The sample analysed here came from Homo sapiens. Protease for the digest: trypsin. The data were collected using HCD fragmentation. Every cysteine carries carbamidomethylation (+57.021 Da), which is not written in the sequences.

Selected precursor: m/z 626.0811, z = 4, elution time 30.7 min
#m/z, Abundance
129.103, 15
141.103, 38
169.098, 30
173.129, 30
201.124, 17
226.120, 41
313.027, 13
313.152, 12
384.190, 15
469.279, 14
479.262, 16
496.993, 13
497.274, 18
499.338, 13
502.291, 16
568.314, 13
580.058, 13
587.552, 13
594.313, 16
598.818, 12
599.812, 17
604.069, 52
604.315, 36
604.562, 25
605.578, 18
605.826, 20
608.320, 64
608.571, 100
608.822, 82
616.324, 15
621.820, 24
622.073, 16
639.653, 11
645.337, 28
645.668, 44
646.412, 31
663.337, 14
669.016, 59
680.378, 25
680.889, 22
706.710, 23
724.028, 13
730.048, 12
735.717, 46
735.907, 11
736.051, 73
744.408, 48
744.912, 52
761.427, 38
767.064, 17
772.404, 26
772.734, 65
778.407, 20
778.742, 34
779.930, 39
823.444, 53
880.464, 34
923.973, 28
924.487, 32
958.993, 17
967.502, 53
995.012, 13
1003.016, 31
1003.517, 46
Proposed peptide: APQSLASSNSAQARENKDFVRPK (99%)
Modified residues: none
Elemental formula: C105H173N35O36
Backbone bonds with an ion: 16 of 22
Protein match: Neuronal migration protein doublecortin (DCX, O43602)
Location: 158-180
Organism: Homo sapiens
Peak assignments: y(4) at 499.34, y(5) at 646.41, y(6) at 761.43, y(8)^2+ at 502.29, y(11)^2+ at 680.38, y(12)^2+ at 744.41, y(13)^2+ at 779.93, y(14)^2+ at 823.44, y(15)^2+ at 880.46, y(16)^2+ at 923.97, y(16)^3+ at 616.32, y(17)^2+ at 967.50, y(17)^3+ at 645.34, y(18)^2+ at 1003.02, y(18)^3+ at 669.02, y(19)^3+ at 706.71, y(20)^3+ at 735.72, y(21)^3+ at 778.41, y(22)^4+ at 608.32, b(2) at 169.10, b(4) at 384.19, b(5) at 497.27, b(6) at 568.31, y(1)-H2O at 129.10, y(12)-NH3^2+ at 735.91, y(17)-NH3^2+ at 958.99, b(5)-H2O at 479.26, a(2) at 141.10, a(5) at 469.28, p-NH3^4+ at 621.82, int(SL-CO) at 173.13, int(SL) at 201.12, int(PQ) at 226.12, int(PQS) at 313.15, y(22)^4+ 13C at 608.57, y(22)^4+ 13C2 at 608.82, p-NH3^4+ 13C at 622.07, y(17)^3+ 13C at 645.67, y(20)^3+ 13C at 736.05, y(12)^2+ 13C at 744.91, y(21)^3+ 13C at 778.74, y(18)^2+ 13C at 1003.52